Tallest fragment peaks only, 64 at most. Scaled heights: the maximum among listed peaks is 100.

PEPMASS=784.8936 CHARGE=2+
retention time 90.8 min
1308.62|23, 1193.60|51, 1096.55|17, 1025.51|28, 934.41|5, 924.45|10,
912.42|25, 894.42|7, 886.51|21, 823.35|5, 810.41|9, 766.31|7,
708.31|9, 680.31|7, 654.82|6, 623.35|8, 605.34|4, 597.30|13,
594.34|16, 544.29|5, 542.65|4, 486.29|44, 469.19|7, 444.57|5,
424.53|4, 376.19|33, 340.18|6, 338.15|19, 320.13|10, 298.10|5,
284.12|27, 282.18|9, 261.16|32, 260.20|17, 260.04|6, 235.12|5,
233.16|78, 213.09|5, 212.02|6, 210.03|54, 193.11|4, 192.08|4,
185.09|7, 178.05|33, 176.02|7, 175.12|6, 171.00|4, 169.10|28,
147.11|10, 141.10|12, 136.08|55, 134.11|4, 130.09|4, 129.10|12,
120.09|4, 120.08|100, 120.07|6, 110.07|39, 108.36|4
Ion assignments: 147.11 -> y1 | 260.20 -> y2 | 486.29 -> y4 | 623.35 -> y5 | 912.42 -> y7 | 1025.51 -> y8 | 1096.55 -> y9 | 1193.60 -> y10 | 597.30 -> y10(2+) | 1308.62 -> y11 | 654.82 -> y11(2+) | 261.16 -> b2 | 376.19 -> b3 | 129.10 -> y1-H2O | 130.09 -> y1-NH3 | 605.34 -> y5-H2O | 894.42 -> y7-H2O | 233.16 -> a2 | 141.10 -> internal-PA-CO | 169.10 -> internal-PA | 185.09 -> internal-DP-CO | 213.09 -> internal-DP | 235.12 -> internal-HP | 282.18 -> internal-PAI | 284.12 -> internal-DPA | 298.10 -> internal-C[Carbamidomethyl]H | 708.31 -> internal-PAIEC[Carbamidomethyl]H | 110.07 -> imm H | 120.08 -> imm F
Assignment: FLDPAIEC[Carbamidomethyl]HPELK
Est. probability: 99%
PTMs: carbamidomethylation on C8
Explained intensity: 66%
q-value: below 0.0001
From protein: Uncharacterized protein (LtaPh_2800100, A0A640KJM6)
Residues: 398-410
Taxon: Leishmania tarentolae

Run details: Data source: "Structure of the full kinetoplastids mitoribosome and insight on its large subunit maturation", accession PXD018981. Organisms in this study: Leishmania tarentolae and Trypanosoma cruzi cruzi. Digestion protease: trypsin. The measurements used Q Exactive as the mass spectrometer and HCD for fragmentation.